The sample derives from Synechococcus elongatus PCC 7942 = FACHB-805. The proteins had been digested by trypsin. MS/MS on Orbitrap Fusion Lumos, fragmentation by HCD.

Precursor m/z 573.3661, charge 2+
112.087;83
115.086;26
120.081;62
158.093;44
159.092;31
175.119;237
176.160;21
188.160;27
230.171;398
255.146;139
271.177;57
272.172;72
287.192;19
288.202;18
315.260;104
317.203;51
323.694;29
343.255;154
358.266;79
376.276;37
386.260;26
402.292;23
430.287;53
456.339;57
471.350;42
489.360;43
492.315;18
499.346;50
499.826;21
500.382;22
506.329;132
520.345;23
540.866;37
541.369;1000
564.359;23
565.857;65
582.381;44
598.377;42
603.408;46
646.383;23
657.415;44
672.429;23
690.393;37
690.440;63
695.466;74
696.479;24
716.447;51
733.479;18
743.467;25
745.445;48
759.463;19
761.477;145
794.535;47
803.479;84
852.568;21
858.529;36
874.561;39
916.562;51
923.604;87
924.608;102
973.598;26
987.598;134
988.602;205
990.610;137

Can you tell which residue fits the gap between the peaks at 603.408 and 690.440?
The observed gap, 87.032, agrees with the residue mass of serine (S), 87.032.

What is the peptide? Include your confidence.
- (tmt)-ILFSAIPR	secure

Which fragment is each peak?
- imm R-NH3, 112.087
- imm F, 120.081
- y1-NH3, 158.093
- y1, 175.119
- tag ion, 230.171
- y2-NH3, 255.146
- y2, 272.172
- a1, 315.260
- b1, 343.255
- b2, 456.339
- precursor-H2O^2+, 564.359
- b3, 603.408
- b4-H2O, 672.429
- y6, 690.393
- b4, 690.440
- a5, 733.479
- b5-H2O, 743.467
- b5, 761.477
- y7, 803.479
- b6, 874.561